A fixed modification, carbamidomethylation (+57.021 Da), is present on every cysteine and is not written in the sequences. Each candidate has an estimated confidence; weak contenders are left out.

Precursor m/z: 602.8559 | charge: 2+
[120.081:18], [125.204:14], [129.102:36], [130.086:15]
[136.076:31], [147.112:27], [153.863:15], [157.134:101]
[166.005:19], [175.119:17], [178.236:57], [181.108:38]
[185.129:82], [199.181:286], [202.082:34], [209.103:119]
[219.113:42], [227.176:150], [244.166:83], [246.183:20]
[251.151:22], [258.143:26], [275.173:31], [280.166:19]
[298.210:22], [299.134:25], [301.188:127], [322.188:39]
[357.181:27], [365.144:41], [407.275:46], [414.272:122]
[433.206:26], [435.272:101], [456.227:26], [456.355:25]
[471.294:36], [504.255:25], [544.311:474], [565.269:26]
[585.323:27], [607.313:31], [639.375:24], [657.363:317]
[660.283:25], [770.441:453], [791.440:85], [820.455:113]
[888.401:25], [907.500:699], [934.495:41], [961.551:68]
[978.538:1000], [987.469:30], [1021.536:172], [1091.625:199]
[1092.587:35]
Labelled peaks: 129.102: y1-H2O | 130.086: y1-NH3 | 147.112: y1 | 157.134: int. IA-CO | 181.108: int. AH-CO | 185.129: int. IA | 199.181: a2 | 209.103: int. AH | 227.176: b2 | 244.166: y2 | 251.151: int. HI | 298.210: b3 | 301.188: y3 | 322.188: int. IAH | 407.275: a4 | 414.272: y4 | 435.272: b4 | 657.363: y6 | 770.441: y7 | 791.440: b7 | 907.500: y8 | 961.551: b9 | 978.538: y9 | 1091.625: y10
Call: LIAHINELGPK (very strong, 99%)
Chemical formula: C55H93N15O15
Calculated monoisotopic mass: 1203.6976 Da
Explained intensity: 73%
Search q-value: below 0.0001
Protein match: Negative elongation factor B (LOC113504393, A0A7E5WP48)
Residues whose order the peaks leave open: N6-E7

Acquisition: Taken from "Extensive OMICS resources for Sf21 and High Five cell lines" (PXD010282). The study's record names Spodoptera frugiperda and Trichoplusia ni. The sample: strain: High Five; material: cells; extract: tryptic peptides, high pH reversed-phase prefractionated; method: MaxQuant Andromeda peak list, HCD FTMS. Protein cleavage by trypsin. The software merged each recognised isotope cluster into one peak at charge 1.